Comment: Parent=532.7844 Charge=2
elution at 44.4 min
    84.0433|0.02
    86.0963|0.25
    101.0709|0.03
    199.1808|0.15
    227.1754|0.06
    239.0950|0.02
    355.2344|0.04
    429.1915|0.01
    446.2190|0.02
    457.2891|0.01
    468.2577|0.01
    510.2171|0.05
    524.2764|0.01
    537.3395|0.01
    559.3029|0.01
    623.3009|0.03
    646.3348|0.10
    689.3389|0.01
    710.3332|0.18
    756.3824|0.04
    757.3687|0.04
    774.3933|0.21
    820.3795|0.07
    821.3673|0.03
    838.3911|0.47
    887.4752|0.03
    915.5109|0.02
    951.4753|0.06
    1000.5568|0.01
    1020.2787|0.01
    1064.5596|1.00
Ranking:
- IIQSIRM(ox)GM | high, 95%
Mods: oxidation on M7 | Calculated monoisotopic mass: 1063.5518 Da | Precursor mass error: +2.3 ppm | Explained intensity: 94% | Measured neutral mass: 1063.554 Da | Stretches of unproven order: R6-G8
Peak annotations: 84.0433 is Q-NH3 immonium, 86.0963 is L/I immonium, 101.0709 is Q immonium, 199.1808 is a2, 227.1754 is b2, 355.2344 is b3, 446.2190 is y4-CH4SO, 510.2171 is y4, 537.3395 is b5-H2O, 559.3029 is y5-CH4SO, 623.3009 is y5, 646.3348 is y6-CH4SO, 710.3332 is y6, 774.3933 is y7-CH4SO, 820.3795 is y7-H2O, 821.3673 is y7-NH3, 838.3911 is y7, 887.4752 is y8-CH4SO, 915.5109 is b8, 951.4753 is y8, 1064.5596 is parent

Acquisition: Sample: Homo sapiens. Protease treatment was omitted before the peptides were measured. The experiment used Orbitrap Fusion as its mass spectrometer.